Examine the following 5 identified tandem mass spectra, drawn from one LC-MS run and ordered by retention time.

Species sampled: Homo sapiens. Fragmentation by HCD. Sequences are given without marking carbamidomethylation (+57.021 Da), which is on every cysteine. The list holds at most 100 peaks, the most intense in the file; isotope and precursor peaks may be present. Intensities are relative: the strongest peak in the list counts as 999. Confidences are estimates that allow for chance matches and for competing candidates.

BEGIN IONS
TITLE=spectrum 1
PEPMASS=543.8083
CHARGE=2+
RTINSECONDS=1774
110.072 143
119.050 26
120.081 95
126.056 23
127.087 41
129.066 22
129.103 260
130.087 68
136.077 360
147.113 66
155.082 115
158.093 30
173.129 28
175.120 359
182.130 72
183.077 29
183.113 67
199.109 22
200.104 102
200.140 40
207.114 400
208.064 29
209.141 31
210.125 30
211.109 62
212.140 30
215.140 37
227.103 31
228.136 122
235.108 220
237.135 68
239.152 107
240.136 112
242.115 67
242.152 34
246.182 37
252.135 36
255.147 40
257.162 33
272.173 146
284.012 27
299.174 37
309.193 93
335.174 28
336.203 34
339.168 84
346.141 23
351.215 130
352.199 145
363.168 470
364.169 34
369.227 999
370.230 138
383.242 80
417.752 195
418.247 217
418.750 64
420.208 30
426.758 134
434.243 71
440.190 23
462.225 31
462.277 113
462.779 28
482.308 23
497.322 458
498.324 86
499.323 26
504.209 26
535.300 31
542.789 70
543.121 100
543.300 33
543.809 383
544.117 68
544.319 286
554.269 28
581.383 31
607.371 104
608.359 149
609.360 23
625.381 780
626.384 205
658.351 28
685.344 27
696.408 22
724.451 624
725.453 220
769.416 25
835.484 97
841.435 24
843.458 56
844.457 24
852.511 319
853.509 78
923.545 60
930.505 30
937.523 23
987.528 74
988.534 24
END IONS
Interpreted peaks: 175.12: y(1); 272.17: y(2); 369.23: y(3); 497.32: y(4); 625.38: y(5); 724.45: y(6); 852.51: y(7); 426.76: y(7)^2+; 923.55: y(8); 462.28: y(8)^2+; 235.11: b(2); 363.17: b(3); 158.09: y(1)-NH3; 255.15: y(2)-NH3; 351.22: y(3)-H2O; 352.20: y(3)-NH3; 608.36: y(5)-NH3; 835.48: y(7)-NH3; 418.25: y(7)-NH3^2+; 346.14: b(3)-NH3; 207.11: a(2); 335.17: a(3); 535.30: p-NH3^2+; 543.81: p^2+; 200.10: internal AQ; 200.14: internal QV-CO; 228.14: internal QV; 257.16: internal QK; 299.17: internal AQV; 136.08: Imm-Y; 364.17: b(3) iso1; 370.23: y(3) iso1; 418.75: y(7)-NH3^2+ iso1; 462.78: y(8)^2+ iso1; 498.32: y(4) iso1; 499.32: y(4) iso2; 609.36: y(5)-NH3 iso1; 626.38: y(5) iso1; 725.45: y(6) iso1; 853.51: y(7) iso1
Shortlist:
* YAQVQKPPR | 0.99

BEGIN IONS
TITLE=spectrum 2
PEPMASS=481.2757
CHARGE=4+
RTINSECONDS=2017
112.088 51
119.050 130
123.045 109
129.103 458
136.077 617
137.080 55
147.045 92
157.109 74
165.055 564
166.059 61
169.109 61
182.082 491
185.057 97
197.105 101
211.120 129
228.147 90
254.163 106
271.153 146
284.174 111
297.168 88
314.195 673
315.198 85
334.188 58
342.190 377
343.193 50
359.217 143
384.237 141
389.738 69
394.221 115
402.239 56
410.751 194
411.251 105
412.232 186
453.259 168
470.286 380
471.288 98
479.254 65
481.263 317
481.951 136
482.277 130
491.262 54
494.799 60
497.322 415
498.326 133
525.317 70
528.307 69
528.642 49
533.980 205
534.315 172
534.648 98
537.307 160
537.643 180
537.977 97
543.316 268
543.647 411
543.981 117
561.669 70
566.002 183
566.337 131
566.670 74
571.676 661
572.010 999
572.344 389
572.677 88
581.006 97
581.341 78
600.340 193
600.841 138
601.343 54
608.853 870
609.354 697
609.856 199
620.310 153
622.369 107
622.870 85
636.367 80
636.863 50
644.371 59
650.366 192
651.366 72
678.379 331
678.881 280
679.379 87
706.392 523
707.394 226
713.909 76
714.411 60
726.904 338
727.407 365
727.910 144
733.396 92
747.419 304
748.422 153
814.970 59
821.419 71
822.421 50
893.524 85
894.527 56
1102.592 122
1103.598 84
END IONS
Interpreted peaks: 182.08: y(1); 479.25: y(4); 706.39: y(6); 821.42: y(7); 1102.59: y(10); 678.38: y(12)^2+; 726.90: y(13)^2+; 271.15: b(3); 342.19: b(4); 470.29: b(5); 284.17: b(6)^2+; 410.75: b(8)^2+; 494.80: b(10)^2+; 608.85: b(12)^2+; 644.37: b(13)^2+; 543.32: b(16)^3+; 581.01: b(17)^3+; 197.11: b(2)-NH3; 453.26: b(5)-NH3; 402.24: b(8)-NH3^2+; 600.34: b(12)-NH3^2+; 713.91: b(14)-NH3^2+; 314.20: a(4); 412.23: internal ARPS; 650.37: internal PRPALD; 112.09: Imm-R-NH3; 136.08: Imm-Y; 137.08: Imm-Y iso1; 315.20: a(4) iso1; 343.19: b(4) iso1; 411.25: b(8)^2+ iso1; 471.29: b(5) iso1; 543.65: b(16)^3+ iso1; 543.98: b(16)^3+ iso2; 581.34: b(17)^3+ iso1; 600.84: b(12)-NH3^2+ iso1; 601.34: b(12)-NH3^2+ iso2; 609.35: b(12)^2+ iso1; 609.86: b(12)^2+ iso2; 651.37: internal PRPALD iso1; 678.88: y(12)^2+ iso1; 679.38: y(12)^2+ iso2; 707.39: y(6) iso1; 714.41: b(14)-NH3^2+ iso1; 727.41: y(13)^2+ iso1; 727.91: y(13)^2+ iso2; 822.42: y(7) iso1; 1103.60: y(10) iso1
Shortlist:
* RGGAKPPRPALDARPSLY | 0.99

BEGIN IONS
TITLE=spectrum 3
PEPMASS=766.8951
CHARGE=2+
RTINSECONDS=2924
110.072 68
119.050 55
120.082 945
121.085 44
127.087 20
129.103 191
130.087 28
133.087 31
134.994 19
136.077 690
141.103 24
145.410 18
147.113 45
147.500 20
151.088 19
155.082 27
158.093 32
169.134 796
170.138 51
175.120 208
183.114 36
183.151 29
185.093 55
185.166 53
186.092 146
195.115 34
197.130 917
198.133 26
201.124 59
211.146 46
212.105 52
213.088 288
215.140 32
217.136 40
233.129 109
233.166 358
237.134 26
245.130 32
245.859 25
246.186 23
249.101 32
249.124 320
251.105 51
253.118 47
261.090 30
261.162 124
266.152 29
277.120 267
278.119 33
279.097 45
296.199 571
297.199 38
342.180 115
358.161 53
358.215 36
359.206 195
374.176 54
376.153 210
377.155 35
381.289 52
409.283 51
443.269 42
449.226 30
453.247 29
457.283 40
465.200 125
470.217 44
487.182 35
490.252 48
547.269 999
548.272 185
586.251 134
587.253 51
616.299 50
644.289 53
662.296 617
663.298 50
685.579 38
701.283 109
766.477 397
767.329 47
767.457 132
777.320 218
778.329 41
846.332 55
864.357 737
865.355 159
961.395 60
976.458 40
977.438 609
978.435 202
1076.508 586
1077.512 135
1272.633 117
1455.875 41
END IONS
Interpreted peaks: 175.12: y(1); 359.21: y(3); 490.25: y(4); 547.27: y(5); 662.30: y(6); 777.32: y(7); 864.36: y(8); 977.44: y(9); 1076.51: y(10); 1272.63: y(12); 261.16: b(2); 358.22: b(3); 457.28: b(4); 158.09: y(1)-NH3; 342.18: y(3)-NH3; 644.29: y(6)-H2O; 233.17: a(2); 169.13: internal PV-CO; 183.11: internal IS-H2O; 183.15: internal LP-CO; 185.09: internal PS; 197.13: internal PV; 201.12: internal IS; 211.15: internal LP; 296.20: internal PVV; 409.28: internal LPVV; 120.08: Imm-F; 121.09: Imm-F iso1; 170.14: internal PV-CO iso1; 198.13: internal PV iso1; 297.20: internal PVV iso1; 548.27: y(5) iso1; 663.30: y(6) iso1; 778.33: y(7) iso1; 865.36: y(8) iso1; 978.44: y(9) iso1; 1077.51: y(10) iso1
Shortlist:
* FLPVVISDN(deam)GMPSR | 0.99

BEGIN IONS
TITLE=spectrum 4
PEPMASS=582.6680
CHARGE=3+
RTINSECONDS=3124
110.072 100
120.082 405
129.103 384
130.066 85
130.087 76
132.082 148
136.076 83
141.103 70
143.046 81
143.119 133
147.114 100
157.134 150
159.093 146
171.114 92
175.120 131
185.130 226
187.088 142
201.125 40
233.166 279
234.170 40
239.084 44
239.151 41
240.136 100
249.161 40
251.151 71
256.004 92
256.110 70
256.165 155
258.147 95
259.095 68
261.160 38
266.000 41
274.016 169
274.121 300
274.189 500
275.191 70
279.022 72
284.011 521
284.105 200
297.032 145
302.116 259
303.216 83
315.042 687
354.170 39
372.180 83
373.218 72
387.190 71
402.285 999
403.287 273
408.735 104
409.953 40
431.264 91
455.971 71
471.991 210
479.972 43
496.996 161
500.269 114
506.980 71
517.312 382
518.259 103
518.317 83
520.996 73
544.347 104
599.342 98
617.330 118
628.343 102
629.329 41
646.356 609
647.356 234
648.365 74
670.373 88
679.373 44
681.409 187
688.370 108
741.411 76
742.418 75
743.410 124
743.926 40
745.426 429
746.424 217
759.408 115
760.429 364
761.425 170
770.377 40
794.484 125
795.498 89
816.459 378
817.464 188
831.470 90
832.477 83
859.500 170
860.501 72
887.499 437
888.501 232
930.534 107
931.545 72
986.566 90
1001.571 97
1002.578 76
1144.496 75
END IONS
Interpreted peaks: 147.11: y(1); 303.22: y(2); 402.29: y(3); 517.31: y(4); 646.36: y(5); 745.43: y(6); 373.22: y(6)^2+; 816.46: y(7); 408.74: y(7)^2+; 887.50: y(8); 986.57: y(9); 679.37: y(12)^2+; 261.16: b(2); 760.43: b(6); 859.50: b(7); 930.53: b(8); 1001.57: b(9); 129.10: y(1)-H2O; 130.09: y(1)-NH3; 628.34: y(5)-H2O; 670.37: y(12)-H2O^2+; 629.33: b(5)-H2O; 233.17: a(2); 354.17: internal EEL-H2O; 372.18: internal EEL; 387.19: internal KEE; 120.08: Imm-F; 234.17: a(2) iso1; 403.29: y(3) iso1; 518.32: y(4) iso1; 647.36: y(5) iso1; 648.37: y(5) iso2; 746.42: y(6) iso1; 761.43: b(6) iso1; 817.46: y(7) iso1; 860.50: b(7) iso1; 888.50: y(8) iso1; 931.55: b(8) iso1; 1002.58: b(9) iso1
Shortlist:
* FLKEELVAAVEDVRK | 0.99

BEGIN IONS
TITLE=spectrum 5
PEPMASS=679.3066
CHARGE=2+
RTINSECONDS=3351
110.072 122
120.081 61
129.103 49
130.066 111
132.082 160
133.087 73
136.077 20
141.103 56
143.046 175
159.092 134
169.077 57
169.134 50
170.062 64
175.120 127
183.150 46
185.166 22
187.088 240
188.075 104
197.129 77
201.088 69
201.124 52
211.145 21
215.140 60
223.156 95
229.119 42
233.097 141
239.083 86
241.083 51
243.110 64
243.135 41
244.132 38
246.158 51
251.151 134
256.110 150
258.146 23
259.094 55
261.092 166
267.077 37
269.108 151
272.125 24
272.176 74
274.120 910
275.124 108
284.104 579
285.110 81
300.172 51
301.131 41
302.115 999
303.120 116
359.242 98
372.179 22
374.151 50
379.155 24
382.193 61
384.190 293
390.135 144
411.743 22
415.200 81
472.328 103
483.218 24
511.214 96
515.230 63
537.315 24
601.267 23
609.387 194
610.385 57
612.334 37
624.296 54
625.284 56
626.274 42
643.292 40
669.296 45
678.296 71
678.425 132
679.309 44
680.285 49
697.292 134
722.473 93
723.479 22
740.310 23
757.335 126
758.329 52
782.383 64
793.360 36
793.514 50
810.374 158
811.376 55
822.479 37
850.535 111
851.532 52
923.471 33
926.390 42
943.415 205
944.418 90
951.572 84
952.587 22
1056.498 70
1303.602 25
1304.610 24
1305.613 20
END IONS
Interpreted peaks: 384.19: y(3); 515.23: y(4); 643.29: y(5); 757.34: y(6); 943.42: y(7); 1056.50: y(8); 302.12: b(2); 415.20: b(3); 229.12: y(2)-H2O; 625.28: y(5)-H2O; 740.31: y(6)-NH3; 926.39: y(7)-NH3; 284.10: b(2)-H2O; 274.12: a(2); 679.31: p^2+; 223.16: internal HI-CO; 243.11: internal NQ; 251.15: internal HI; 269.11: internal MH; 272.18: internal WI-CO; 300.17: internal WI; 301.13: internal WN; 374.15: internal NQM; 382.19: internal MHI; 511.21: internal NQMH; 110.07: Imm-H; 159.09: Imm-W; 275.12: a(2) iso1; 285.11: b(2)-H2O iso1; 303.12: b(2) iso1; 944.42: y(7) iso1
Shortlist:
* DWIWNQMHID | 0.99